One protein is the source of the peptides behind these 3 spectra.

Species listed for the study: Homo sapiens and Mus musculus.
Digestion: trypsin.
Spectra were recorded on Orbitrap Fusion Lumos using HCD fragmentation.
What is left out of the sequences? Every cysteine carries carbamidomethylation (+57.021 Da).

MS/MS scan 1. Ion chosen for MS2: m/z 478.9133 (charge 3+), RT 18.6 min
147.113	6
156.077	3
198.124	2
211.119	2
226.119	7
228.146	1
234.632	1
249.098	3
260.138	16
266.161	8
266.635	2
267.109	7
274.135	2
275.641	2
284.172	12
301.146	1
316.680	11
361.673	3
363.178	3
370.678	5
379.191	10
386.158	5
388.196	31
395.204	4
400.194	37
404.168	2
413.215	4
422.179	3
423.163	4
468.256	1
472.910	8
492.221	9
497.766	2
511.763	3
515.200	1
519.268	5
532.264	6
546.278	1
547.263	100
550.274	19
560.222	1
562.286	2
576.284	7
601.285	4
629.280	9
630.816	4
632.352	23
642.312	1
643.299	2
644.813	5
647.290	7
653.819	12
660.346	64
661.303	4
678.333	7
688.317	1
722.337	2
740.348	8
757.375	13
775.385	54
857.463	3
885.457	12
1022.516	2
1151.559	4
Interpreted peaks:
- y1 +K, 147.11
- y2 +H, 284.17
- y3 +E, 413.22
- y4 +H, 550.27
- y4++, 275.64
- y5 +Q, 678.33
- y6 +P, 775.39
- y6++, 388.20
- b2 +AR, 228.15
- b4 +GD, 400.19
- b5 +F, 547.26
- b5++, 274.14
- b6 +L, 660.35
- b8 +PQ, 885.46
- b9 +H, 1022.52
- b9++, 511.76
- b10 +E, 1151.56
- b10++, 576.28
- b11++ +H, 644.81
- y2-H2O, 266.16
- y3-H2O, 395.20
- y4-H2O, 532.26
- y4-H2O++, 266.64
- y5-NH3, 661.30
- y6-H2O, 757.38
- y6-H2O++, 379.19
- b2-NH3, 211.12
- a5, 519.27
- a6, 632.35
- a8, 857.46
- prec-H2O+++, 472.91
- internal PQ-CO, 198.12
- internal PQ, 226.12
- internal HE-H2O, 249.10
- internal HE, 267.11
- internal PQH, 363.18
- internal HEH-H2O, 386.16
- internal HEH, 404.17
- internal PQHE, 492.22
- internal PQHEH, 629.28
Top candidate: ARGDFLPQHEHK, 99%

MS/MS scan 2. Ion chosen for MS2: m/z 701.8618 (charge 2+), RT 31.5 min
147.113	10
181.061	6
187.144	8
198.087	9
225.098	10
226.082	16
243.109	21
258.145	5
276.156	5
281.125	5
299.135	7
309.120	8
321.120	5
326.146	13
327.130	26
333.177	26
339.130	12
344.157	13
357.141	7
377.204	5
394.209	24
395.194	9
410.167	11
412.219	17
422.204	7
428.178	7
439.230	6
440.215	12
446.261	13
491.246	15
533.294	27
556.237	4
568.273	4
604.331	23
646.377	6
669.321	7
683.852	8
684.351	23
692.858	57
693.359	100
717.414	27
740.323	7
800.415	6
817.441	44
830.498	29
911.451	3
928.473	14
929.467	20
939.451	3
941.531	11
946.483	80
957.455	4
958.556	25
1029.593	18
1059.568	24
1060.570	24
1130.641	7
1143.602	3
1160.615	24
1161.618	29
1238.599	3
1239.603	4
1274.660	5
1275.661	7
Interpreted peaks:
- y1 +K, 147.11
- y2 +E, 276.16
- y3 +G, 333.18
- y4 +L, 446.26
- y5 +S, 533.29
- y6 +L, 646.38
- y8 +NG, 817.44
- y9 +E, 946.48
- y10 +I, 1059.57
- y11 +T, 1160.62
- y12 +N, 1274.66
- b2 +QN, 243.11
- b3 +T, 344.16
- y2-H2O, 258.15
- y8-NH3, 800.42
- y9-H2O, 928.47
- y9-NH3, 929.47
- b2-H2O, 225.10
- b2-NH3, 226.08
- b3-H2O, 326.15
- b3-NH3, 327.13
- b4-H2O, 439.23
- b4-NH3, 440.22
- b5-H2O, 568.27
- b7-NH3, 740.32
- b9-H2O, 939.45
- b12-H2O, 1238.60
- prec-H2O++, 692.86
- y10 isotope, 1060.57
- y11 isotope, 1161.62
- b12-H2O isotope, 1239.60
- y12 isotope, 1275.66
Top candidate: QNTIENGLSLGEK, 99%
Probable co-eluting peptide: EGSTAQLIINTEK/2 at m/z 702.37, with y3 377.20, y4 491.25, y5 604.33, y6 717.41, y7 830.50, y8 958.56, y9 1029.59, y10 1130.64

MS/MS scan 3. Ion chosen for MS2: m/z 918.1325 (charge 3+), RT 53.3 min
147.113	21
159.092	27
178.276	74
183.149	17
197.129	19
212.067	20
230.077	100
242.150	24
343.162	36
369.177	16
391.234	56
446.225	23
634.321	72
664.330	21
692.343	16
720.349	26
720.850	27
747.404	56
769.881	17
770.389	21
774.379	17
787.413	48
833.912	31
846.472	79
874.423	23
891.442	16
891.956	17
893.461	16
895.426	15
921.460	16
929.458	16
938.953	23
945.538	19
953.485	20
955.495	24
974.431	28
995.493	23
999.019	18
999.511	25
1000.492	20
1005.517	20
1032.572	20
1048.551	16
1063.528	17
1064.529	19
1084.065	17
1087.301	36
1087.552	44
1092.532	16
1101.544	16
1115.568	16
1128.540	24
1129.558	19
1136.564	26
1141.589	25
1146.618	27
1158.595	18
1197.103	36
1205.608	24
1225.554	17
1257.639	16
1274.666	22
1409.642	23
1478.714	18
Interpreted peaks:
- y1 +K, 147.11
- y3 +PF, 391.23
- y6 +GGE, 634.32
- y7 +L, 747.40
- y8 +V, 846.47
- y9 +V, 945.54
- y10 +S, 1032.57
- y11 +N, 1146.62
- y12 +Q, 1274.67
- y16++, 891.96
- y18++ +TI, 999.02
- y19++ +V, 1048.55
- y20++ +A, 1084.07
- y21++ +D, 1141.59
- y22++ +Q, 1205.61
- b2 +DN, 230.08
- b3 +I, 343.16
- b13, 1478.71
- y12-NH3, 1257.64
- y22-NH3++, 1197.10
- b2-H2O, 212.07
- b16-H2O++, 895.43
- internal IQ, 242.15
Top candidate: DNIQDAVTIHEEIQNSVVLGGEPFK, 99%

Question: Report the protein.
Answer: Zinc finger FYVE domain-containing protein 16 (ZFYVE16, Q7Z3T8, Homo sapiens).